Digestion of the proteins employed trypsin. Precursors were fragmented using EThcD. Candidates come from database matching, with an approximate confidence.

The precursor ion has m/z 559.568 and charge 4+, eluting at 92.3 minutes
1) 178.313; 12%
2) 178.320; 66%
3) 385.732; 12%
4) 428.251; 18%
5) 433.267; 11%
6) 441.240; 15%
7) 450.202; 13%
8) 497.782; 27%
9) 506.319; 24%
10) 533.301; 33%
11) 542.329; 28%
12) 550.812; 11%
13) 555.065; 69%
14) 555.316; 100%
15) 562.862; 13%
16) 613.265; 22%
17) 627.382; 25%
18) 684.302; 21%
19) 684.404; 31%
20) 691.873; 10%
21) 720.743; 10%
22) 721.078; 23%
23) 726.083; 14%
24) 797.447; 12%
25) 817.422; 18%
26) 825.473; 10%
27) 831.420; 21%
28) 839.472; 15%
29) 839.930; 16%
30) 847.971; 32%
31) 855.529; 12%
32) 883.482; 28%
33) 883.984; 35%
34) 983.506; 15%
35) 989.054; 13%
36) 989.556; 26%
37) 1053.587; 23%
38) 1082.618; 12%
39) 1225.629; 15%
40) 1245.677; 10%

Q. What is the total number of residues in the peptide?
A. 19 residues long.

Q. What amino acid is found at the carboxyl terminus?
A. K, lysine.

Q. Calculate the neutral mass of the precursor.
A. The value is 2234.243 Da, the product of (m/z − 1.00728) and 4.

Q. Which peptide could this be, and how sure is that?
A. ELKPGTVIRLENDPWLVQK
Chance of being right: 0.99

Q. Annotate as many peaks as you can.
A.
* 385.732 = y6^2
* 983.506 = z8
* 1225.629 = z10
* 797.447 = z13^2
* 847.971 = z14^2
* 989.054 = z17^2
* 542.329 = c5
* 855.529 = c8
* 506.319 = c9^2
* 562.862 = c10^2
* 627.382 = c11^2
* 684.404 = c12^2
* 883.482 = c15^2
* 989.556 = c17^2
* 555.065 = precursor-H2O^4
* 555.316 = precursor-NH3^4
* 883.984 = c15^2 iso1

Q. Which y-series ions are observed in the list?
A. y6.